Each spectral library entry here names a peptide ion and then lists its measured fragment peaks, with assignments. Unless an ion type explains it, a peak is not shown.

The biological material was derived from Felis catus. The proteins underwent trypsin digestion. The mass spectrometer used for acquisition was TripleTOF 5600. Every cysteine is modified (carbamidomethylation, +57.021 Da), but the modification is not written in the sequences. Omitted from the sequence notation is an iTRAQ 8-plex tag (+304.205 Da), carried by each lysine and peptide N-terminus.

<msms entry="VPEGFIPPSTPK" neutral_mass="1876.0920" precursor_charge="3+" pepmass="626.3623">
<mz_array>284.125 305.209 376.282 383.193 404.279 451.313 548.363 630.381 687.407 736.444 833.503 834.455 930.555 947.567</mz_array>
<intensity_array>10.2 29.1 7.8 6.1 100.0 27.4 55.6 4.4 8.5 9.9 6.4 10.6 12.6 4.9</intensity_array>
<label>"int(PEG)" "tag ion" "a1" "int(PPST)" "b1" "y1" "y2" "b3" "b4" "y4" "y5" "b5" "y6" "b6"</label>
</msms>
Match confidence: 90%

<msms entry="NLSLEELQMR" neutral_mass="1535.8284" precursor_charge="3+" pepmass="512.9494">
<mz_array>158.094 173.127 175.119 201.121 243.135 289.128 305.211 306.162 391.258 419.251 434.223 504.341 532.340 547.312 591.373 601.356 602.346 619.365 658.333 676.341 805.378 918.468</mz_array>
<intensity_array>14.7 12.9 35.6 7.6 14.3 11.6 23.1 11.8 8.6 100.0 8.4 16.0 16.8 17.1 6.5 34.8 6.7 18.0 6.3 32.1 19.4 12.9</intensity_array>
<label>"y1-NH3" "int(LS-CO)" "y1" "int(LS)" "int(LE)" "y2-NH3" "tag ion" "y2" "a1" "b1" "y3" "a2" "b2" "y4" "a3" "b3-H2O" "b3-NH3" "b3" "y5-H2O" "y5" "y6" "y7"</label>
</msms>
Match confidence: 99%

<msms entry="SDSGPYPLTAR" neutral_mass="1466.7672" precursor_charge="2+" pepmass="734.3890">
<mz_array>175.120 312.189 347.202 507.266 540.315 557.341 594.315 651.326 817.448 874.495 893.420 911.435 944.489 961.519 1058.544 1076.555 1467.769</mz_array>
<intensity_array>5.1 1.7 2.3 12.9 5.4 4.7 1.6 3.8 3.2 3.2 1.8 5.0 1.8 18.6 1.7 3.4 100.0</intensity_array>
<label>"y1" "int(PLT)" "y3" "b2" "y5-NH3" "y5" "b3" "b4" "y7" "y8" "b6-H2O" "b6" "y9-NH3" "y9" "y10-H2O" "y10" "prec"</label>
</msms>
Match confidence: 99%

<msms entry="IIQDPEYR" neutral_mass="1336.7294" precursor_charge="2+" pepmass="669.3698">
<mz_array>136.075 158.092 175.120 227.103 338.184 390.304 418.291 546.269 547.242 564.278 662.283 679.304 774.469 807.370 920.452 1000.573 1337.740</mz_array>
<intensity_array>9.5 3.5 9.3 4.2 25.0 5.3 27.8 3.2 5.3 100.0 2.7 4.0 14.3 3.0 13.7 4.0 31.7</intensity_array>
<label>"imm(Y)" "y1-NH3" "y1" "int(PE)" "y2" "a1" "b1" "y4-H2O" "y4-NH3" "y4" "y5-NH3" "y5" "b4" "y6" "y7" "b6" "prec"</label>
</msms>
Match confidence: 99%